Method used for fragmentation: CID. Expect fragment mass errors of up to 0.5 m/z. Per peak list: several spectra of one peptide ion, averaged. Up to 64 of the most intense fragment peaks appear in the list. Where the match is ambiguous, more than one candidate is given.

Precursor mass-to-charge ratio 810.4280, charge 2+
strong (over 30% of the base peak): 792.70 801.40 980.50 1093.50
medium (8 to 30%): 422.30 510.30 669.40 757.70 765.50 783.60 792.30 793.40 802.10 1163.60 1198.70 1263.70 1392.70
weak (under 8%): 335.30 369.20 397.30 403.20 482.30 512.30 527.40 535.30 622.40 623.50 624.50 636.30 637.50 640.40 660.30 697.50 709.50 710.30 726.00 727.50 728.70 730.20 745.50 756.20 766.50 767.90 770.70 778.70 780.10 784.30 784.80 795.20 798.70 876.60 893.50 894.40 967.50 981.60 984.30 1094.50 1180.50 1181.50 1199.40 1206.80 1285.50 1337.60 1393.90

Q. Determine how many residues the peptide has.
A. 15 residues in total.

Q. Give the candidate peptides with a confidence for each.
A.
  QVEGLLSQETLSTSK	0.99

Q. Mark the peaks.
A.
m/z 335.30: y3
m/z 422.30: y4
m/z 535.30: y5
m/z 636.30: y6
m/z 765.50: y7
m/z 893.50: y8
m/z 980.50: y9
m/z 1093.50: y10
m/z 1206.80: y11
m/z 1263.70: y12
m/z 1392.70: y13
m/z 527.40: b5
m/z 640.40: b6
m/z 727.50: b7
m/z 1198.70: b11
m/z 397.30: b4-NH3
m/z 510.30: b5-NH3
m/z 622.40: b6-H2O
m/z 709.50: b7-H2O
m/z 967.50: b9-NH3
m/z 801.40: parent-H2O^2+
m/z 766.50: y7 isotope
m/z 894.40: y8 isotope
m/z 981.60: y9 isotope
m/z 1094.50: y10 isotope